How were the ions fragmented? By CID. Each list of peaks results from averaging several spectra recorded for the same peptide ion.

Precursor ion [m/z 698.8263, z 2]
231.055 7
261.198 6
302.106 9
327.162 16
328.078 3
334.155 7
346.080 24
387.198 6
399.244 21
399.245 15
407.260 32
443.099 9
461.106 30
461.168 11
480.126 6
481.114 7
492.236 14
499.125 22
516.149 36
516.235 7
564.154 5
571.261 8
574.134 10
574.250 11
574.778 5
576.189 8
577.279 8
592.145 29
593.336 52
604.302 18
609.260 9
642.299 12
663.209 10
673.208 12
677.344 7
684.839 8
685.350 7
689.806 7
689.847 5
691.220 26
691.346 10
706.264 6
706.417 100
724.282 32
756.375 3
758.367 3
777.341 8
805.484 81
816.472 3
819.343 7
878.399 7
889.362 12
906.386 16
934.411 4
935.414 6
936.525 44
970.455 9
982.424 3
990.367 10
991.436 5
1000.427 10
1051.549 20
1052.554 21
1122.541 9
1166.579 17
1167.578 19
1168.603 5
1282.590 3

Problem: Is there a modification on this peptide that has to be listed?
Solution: No, nothing to report.

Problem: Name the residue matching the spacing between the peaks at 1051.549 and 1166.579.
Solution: Here the gap is 115.030, a match for aspartate (D) with its residue mass of 115.027.

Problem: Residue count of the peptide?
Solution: It contains 11 residues.

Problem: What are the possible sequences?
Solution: DDDDMVLWFLK 0.99

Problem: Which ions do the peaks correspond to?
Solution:
b2: 231.055
b3-H2O: 328.078
internal-WF: 334.155
b3: 346.080
y3: 407.260
b4-H2O: 443.099
b4: 461.106
internal-DDMV: 461.168
a5: 564.154
b5-H2O: 574.134
y9-H2O^2+: 574.778
b5: 592.145
y4: 593.336
a6: 663.209
b6-H2O: 673.208
precursor-H2O^2+: 689.806
b6: 691.220
y5: 706.417
y6: 805.484
y7: 936.525
b8: 990.367
y8: 1051.549
y8 13C: 1052.554
y9: 1166.579
y9 13C: 1167.578

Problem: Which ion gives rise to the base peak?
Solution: For m/z 706.417, the assignment is y5: the last 5 residues (LWFLK), charge 1+.